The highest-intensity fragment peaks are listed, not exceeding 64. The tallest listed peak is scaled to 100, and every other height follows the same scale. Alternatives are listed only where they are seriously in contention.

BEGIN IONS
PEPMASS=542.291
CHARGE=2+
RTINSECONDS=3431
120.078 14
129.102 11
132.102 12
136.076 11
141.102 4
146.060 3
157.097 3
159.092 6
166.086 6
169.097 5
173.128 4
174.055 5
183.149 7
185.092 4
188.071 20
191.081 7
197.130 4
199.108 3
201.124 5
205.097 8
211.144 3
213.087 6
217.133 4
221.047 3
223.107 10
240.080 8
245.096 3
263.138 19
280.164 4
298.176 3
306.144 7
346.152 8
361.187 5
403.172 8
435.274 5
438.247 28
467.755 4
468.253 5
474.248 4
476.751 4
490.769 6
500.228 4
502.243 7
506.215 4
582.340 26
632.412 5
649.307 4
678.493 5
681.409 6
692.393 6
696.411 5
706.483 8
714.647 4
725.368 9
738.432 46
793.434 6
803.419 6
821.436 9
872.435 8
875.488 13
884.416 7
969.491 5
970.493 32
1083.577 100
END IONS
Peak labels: 132.102 (y1); 435.274 (y3); 582.340 (y4); 681.409 (y5); 738.432 (y6); 875.488 (y7); 438.247 (y7++); 346.152 (b3); 403.172 (b4); 502.243 (b5); 649.307 (b6); 476.751 (b8++); 191.081 (b2-H2O); 474.248 (a5); 1083.577 (parent); 120.078 (F immonium)
Leading candidate: (pyro)-QPHGVFFRL (high)
PTMs: cyclisation to pyroglutamate on the N-terminus
Molecular formula: C53H74N14O11
Theoretical neutral mass: 1082.5661 Da
Bond coverage: 6 of 8
Protein match: Protein RRP5 homolog (PDCD11, Q14690)
Observed mass: 1082.567 Da
Order not fixed by the main ion series: Q1-P2, F7-R8

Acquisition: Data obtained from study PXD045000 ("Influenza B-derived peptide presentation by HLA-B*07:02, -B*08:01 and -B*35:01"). Derived from Homo sapiens. Sample details: strain: C1R.B*07:02; material: B-lymphoblastoid cells; genotype: transfected with HLA-B*07:02; treatment: uninfected; extract: HLA class I peptides immunopurified with W6/32 antibody; fraction: pool 7. The peptides were measured without protease digestion. Instrument for these spectra: Q Exactive.